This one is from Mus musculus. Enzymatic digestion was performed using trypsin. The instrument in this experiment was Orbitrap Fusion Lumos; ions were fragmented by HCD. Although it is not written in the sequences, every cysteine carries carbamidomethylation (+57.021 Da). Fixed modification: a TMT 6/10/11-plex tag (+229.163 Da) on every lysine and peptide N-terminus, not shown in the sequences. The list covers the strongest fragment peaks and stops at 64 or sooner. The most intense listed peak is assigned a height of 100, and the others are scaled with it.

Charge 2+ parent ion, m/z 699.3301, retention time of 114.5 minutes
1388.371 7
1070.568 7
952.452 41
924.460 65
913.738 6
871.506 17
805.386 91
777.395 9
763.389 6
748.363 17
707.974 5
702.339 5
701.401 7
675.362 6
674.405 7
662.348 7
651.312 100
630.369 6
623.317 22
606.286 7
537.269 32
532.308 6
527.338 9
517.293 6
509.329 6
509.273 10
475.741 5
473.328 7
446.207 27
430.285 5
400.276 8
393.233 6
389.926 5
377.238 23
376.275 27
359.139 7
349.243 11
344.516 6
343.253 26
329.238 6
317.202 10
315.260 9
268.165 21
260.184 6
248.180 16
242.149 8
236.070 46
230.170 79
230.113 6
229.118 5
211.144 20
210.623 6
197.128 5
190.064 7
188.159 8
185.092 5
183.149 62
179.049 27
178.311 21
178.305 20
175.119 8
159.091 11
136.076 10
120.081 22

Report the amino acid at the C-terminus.
Cysteine, i.e. C.

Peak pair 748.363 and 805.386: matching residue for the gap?
The separation is 57.023, consistent with glycine (G) at residue mass 57.021.

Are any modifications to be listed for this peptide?
None.

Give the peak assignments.
y1+ (179.05) | y2+ (236.07) | y4+ (446.21) | b1+ (377.24) | b2+ (537.27) | b3+ (651.31) | b4+ (748.36) | b5+ (805.39) | b6+ (952.45) | a1+ (349.24) | a2+ (509.27) | a3+ (623.32) | a5+ (777.40) | a6+ (924.46) | internal-PI-CO (183.15) | internal-PI (211.14) | internal-PIG (268.17) | imm F (120.08) | tag ion (230.17)

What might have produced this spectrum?
FCNPGFPIGC
Estimated probability: 0.99

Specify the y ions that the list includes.
y1, y2 and y4.

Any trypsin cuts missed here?
It has none.

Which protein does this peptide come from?
Transmembrane 9 superfamily member 2 (Tm9sf2, P58021), residues 172 to 181.

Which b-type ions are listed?
b1, b2, b3, b4, b5 and b6.